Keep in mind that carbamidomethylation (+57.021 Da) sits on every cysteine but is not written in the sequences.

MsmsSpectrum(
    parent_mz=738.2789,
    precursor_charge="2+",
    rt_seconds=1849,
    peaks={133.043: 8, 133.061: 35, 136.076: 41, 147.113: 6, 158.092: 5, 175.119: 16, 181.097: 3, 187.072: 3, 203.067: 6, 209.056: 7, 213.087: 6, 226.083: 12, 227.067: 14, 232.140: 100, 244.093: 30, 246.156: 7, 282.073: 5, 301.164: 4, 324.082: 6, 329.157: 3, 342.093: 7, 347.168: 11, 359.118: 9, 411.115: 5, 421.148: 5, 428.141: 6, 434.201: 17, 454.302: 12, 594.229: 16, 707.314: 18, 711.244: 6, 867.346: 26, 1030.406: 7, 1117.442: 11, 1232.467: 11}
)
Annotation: 175.12 (y1 +R), 232.14 (y2 +G), 347.17 (y3 +N(deam)), 434.20 (y4 +S), 594.23 (y5 +C), 707.31 (y6 +L), 867.35 (y7 +C), 1030.41 (y8 +Y), 1117.44 (y9 +S), 1232.47 (y10 +D), 244.09 (b2 +DQ), 359.12 (b3 +D), 158.09 (y1-NH3), 329.16 (y3-H2O), 226.08 (b2-H2O), 227.07 (b2-NH3), 342.09 (b3-NH3), 428.14 (b4-H2O), 203.07 (internal DS), 133.04 (imm. C(cam)), 136.08 (imm. Y)
Assignment: DQDSYCLCSN(deam)GR [99%]
Modifications: deamidation on N10; Calculated monoisotopic mass: 1474.5453 Da; Precursor mass error: -1.4 ppm; Matched intensity: 77%; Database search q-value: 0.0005; Source protein: Alpha-2-macroglobulin (A2M, F6QAD8); Protein's organism: Equus caballus; Order not fixed by the main ion series: D1-Q2

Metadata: Sample source (organism): Equus caballus. The sample: material: synovial fluid; health: healthy; collection: post mortem, abattoir; extract: ProteoMiner low-abundance protein enrichment, on-bead tryptic digest. The digestion used trypsin. These spectra were measured on Q Exactive.